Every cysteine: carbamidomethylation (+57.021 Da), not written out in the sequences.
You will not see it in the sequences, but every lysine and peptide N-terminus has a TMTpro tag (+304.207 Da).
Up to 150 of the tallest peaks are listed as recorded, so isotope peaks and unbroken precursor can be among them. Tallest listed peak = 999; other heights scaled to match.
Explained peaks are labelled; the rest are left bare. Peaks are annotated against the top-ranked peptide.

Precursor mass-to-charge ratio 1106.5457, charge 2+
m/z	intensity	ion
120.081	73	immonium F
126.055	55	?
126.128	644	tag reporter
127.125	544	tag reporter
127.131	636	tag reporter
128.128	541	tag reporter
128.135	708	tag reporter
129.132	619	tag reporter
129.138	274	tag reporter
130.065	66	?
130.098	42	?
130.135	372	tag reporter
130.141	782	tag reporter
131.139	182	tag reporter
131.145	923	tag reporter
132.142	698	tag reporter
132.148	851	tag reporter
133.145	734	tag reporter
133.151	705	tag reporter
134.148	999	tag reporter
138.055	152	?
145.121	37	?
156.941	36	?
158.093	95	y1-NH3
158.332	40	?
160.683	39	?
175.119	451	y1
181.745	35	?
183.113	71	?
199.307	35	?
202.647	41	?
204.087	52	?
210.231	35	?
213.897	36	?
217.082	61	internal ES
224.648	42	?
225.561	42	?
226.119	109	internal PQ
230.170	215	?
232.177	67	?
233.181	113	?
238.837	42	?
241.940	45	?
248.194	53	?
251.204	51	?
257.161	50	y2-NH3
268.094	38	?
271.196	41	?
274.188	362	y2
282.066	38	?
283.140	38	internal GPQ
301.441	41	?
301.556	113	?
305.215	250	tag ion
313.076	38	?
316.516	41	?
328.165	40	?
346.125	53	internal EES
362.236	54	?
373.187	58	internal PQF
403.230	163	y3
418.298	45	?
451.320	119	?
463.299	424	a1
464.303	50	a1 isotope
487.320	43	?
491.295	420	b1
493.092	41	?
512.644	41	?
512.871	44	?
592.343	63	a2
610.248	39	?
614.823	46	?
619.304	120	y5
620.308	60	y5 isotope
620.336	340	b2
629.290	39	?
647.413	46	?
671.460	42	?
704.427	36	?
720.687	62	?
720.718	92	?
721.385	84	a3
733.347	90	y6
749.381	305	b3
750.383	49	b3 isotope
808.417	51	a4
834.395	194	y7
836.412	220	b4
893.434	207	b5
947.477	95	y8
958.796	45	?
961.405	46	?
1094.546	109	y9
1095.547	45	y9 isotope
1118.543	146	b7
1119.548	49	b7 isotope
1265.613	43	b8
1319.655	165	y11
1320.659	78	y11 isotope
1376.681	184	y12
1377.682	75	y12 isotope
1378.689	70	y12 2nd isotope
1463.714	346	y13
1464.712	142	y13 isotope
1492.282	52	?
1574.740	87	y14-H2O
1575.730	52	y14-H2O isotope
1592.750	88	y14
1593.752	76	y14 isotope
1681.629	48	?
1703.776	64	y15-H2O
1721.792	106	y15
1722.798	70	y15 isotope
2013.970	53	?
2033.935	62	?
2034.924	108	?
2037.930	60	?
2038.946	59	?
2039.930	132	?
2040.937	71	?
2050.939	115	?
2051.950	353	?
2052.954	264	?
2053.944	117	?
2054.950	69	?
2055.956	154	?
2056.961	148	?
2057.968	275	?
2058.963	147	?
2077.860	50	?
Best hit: WEESGPQFITNSEEVR
Estimated confidence: 0.99
Formula: C91[13C]7H147N23[15N]2O33
Theoretical neutral mass: 2211.0769 Da
Mass error: -0.0 ppm
Matched intensity: 77%
Bonds covered: 13 of 15
Source protein: Mitotic spindle assembly checkpoint protein MAD2A (Mad2l1, A6KF36)
Protein positions: 167-182
Taxon: Rattus norvegicus
Stretches of unproven order: P6-Q7, S12-E13

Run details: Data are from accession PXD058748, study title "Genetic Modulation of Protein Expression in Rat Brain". This sample is of Rattus norvegicus origin. The sample: material: whole brain. Cleaved with trypsin. Acquired on Orbitrap Fusion with HCD.